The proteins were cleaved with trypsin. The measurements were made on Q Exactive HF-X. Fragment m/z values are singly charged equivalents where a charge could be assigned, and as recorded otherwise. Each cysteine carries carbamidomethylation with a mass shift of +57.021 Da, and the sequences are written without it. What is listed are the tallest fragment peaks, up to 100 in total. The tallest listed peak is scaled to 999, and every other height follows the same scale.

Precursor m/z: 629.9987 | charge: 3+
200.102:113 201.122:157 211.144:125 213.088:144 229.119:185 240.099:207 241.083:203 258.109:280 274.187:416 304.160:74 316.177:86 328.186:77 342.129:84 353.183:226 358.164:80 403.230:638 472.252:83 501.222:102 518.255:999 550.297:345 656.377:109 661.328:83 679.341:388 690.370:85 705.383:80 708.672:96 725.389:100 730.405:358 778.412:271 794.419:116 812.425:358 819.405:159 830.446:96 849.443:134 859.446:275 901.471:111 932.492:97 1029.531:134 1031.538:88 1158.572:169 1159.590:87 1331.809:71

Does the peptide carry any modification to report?
Yes, namely deamidation on N14.

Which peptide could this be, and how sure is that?
LPLFNASSAQEVLN[Deamidated]EVR
Match probability: 0.99

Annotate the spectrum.
y2 274.187; y3 403.230; y4 518.255; y5^2+ 316.177; y6 730.405; y7 859.446; b2 211.144; b6 656.377; b8 830.446; b9 901.471; b10 1029.531; b11 1158.572; y4-NH3 501.222; b7-H2O 725.389; b8-H2O 812.425; int. AQ 200.102; int. EV-CO 201.122; int. EV 229.119; int. QE-H2O 240.099; int. QE 258.109; int. VLN[Deamidated] 328.186; int. PLFN 472.252

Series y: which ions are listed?
y2, y3, y4, y5, y6 and y7.